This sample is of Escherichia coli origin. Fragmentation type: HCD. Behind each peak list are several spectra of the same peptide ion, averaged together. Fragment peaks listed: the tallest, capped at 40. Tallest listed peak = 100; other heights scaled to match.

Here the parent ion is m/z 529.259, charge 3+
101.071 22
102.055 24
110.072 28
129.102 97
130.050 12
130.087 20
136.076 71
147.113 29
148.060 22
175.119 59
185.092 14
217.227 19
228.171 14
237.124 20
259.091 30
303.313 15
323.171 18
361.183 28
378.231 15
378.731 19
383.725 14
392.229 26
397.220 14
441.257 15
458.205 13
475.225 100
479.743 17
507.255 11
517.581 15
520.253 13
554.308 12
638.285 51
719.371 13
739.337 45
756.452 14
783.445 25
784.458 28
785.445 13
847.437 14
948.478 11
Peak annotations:
m/z 475.225: y4
m/z 136.076: immonium Y
m/z 175.119: y1
m/z 638.285: y5
m/z 739.337: y6
m/z 361.183: y3
m/z 783.445: b8-CH4SO
m/z 101.071: immonium Q
m/z 323.171: b6-NH3++
m/z 847.437: b8
m/z 228.171: b2
m/z 458.205: y4-NH3
m/z 719.371: b7
m/z 948.478: b9
ID: VKVM(ox)STGQTYNADR
Reliability: confident
Alternative assignments: none found
Formula: C65H108N20O24S | Monoisotopic mass: 1584.7566 Da | Matched intensity: 47% | Bond coverage: 7 of 13 | Stretches of unproven order: V1-K2, V3-G7, A12-D13